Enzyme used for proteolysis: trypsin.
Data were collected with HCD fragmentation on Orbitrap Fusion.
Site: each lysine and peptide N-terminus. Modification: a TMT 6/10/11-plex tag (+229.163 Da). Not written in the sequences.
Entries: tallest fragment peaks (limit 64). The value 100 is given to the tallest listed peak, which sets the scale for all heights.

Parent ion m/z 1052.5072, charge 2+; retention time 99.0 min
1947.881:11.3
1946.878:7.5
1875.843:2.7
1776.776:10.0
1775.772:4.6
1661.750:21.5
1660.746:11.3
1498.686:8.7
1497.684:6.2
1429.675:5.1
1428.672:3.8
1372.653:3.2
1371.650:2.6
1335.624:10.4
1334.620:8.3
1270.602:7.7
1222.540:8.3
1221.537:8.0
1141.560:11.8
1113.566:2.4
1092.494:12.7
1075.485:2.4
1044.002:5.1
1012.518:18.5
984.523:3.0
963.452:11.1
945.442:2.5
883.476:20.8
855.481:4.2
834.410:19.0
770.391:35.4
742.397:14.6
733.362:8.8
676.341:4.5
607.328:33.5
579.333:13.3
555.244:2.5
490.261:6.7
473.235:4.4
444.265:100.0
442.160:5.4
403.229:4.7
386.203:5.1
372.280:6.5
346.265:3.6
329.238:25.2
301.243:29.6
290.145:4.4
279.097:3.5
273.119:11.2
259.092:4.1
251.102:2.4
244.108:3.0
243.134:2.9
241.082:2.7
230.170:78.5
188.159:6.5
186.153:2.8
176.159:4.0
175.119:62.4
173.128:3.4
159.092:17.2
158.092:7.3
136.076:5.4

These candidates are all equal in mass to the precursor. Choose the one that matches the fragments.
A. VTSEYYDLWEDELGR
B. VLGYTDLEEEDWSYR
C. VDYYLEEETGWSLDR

Final answer: C, VDYYLEEETGWSLDR. Per candidate, the matched b and y ions number 3 for A, 3 for B and 24 for C.

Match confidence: 99%
Ion assignments:
* 136.076 = immonium Y
* 158.092 = y1-17
* 159.092 = immonium W
* 175.119 = y1
* 230.170 = cleaved tag
* 241.082 = EE-18 internal
* 243.134 = LE internal
* 244.108 = GW internal
* 251.102 = DY-28 internal
* 259.092 = EE internal
* 273.119 = y2-17
* 279.097 = DY internal
* 290.145 = y2
* 301.243 = a1
* 329.238 = b1
* 386.203 = y3-17
* 403.229 = y3
* 442.160 = DYY internal
* 444.265 = b2
* 473.235 = y4-17
* 490.261 = y4
* 555.244 = DYYL internal
* 579.333 = a3
* 607.328 = b3
* 676.341 = y5
* 733.362 = y6
* 742.397 = a4
* 770.391 = b4
* 834.410 = y7
* 855.481 = a5
* 883.476 = b5
* 945.442 = y8-18
* 963.452 = y8
* 984.523 = a6
* 1012.518 = b6
* 1044.002 = prec-17^2
* 1092.494 = y9
* 1113.566 = a7
* 1141.560 = b7
* 1221.537 = y10
* 1222.540 = y10 13C
* 1270.602 = b8
* 1334.620 = y11
* 1335.624 = y11 13C
* 1371.650 = b9
* 1372.653 = b9 13C
* 1428.672 = b10
* 1429.675 = b10 13C
* 1497.684 = y12
* 1498.686 = y12 13C
* 1660.746 = y13
* 1661.750 = y13 13C
* 1775.772 = y14